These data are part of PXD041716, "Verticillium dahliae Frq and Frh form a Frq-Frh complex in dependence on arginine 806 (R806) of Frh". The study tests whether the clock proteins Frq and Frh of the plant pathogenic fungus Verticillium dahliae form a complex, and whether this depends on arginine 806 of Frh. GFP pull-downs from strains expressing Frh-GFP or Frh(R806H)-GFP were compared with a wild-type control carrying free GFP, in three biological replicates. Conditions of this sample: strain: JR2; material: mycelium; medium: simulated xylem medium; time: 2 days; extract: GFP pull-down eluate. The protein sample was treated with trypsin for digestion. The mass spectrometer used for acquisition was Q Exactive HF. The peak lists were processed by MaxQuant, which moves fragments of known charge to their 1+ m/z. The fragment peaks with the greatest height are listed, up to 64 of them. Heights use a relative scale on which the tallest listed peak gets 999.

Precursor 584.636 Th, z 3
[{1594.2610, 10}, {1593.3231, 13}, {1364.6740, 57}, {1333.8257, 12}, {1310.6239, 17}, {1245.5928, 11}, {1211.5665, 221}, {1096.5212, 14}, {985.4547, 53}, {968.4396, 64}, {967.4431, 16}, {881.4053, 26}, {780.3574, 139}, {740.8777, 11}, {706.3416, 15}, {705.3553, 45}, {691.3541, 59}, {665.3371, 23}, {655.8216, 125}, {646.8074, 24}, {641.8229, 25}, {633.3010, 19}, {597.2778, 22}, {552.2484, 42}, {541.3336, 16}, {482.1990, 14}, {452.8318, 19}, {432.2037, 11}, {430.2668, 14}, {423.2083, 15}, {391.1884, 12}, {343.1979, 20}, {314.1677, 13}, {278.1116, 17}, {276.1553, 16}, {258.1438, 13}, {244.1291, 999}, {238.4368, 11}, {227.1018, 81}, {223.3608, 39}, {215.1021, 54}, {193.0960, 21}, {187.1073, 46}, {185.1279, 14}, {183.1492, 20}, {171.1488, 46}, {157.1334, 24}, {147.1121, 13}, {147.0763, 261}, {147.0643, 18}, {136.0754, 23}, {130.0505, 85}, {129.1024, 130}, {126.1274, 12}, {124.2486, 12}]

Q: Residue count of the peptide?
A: Peptide length = 15 residues.

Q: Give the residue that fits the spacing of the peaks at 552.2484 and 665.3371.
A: A difference of 113.0887 is observed; it matches leucine or isoleucine (L/I), residue mass 113.0841.

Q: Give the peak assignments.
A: y1 +Q 147.08, y2 +P 244.13, y3 +V 343.20, y5 +VV 541.33, b3 +RHE 423.21, b4 +E 552.25, b5 +L 665.34, b6 +D 780.36, b7 +T 881.41, b8 +S 968.44, b9 +K 1096.52, b10 +D 1211.57, b11 +V 1310.62, b11++ 655.82, b12++ +V 705.36, y1-NH3 130.05, y2-NH3 227.10, b2-H2O 276.16, b7-H2O++ 432.20, b10-H2O++ 597.28, b11-H2O++ 646.81, internal-DV-CO 187.11, internal-DV 215.10

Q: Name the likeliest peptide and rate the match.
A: RHEELDTSKDVVVPQ
Assignment confidence: 0.99

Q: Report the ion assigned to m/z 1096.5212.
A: The ion b9 gives the peak at m/z 1096.5212; it corresponds to the first 9 residues (RHEELDTSK), charge 1+.

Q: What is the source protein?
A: ABM domain-containing protein (BJF96_g5016, A0AA44WHE9), residues 93 to 107; number of other genes with the same peptide: 1.

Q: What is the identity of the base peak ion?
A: You are looking at y2 at m/z 244.1291, which corresponds to the last 2 residues (PQ), charge 1+.

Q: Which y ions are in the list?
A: y1, y2, y3 and y5.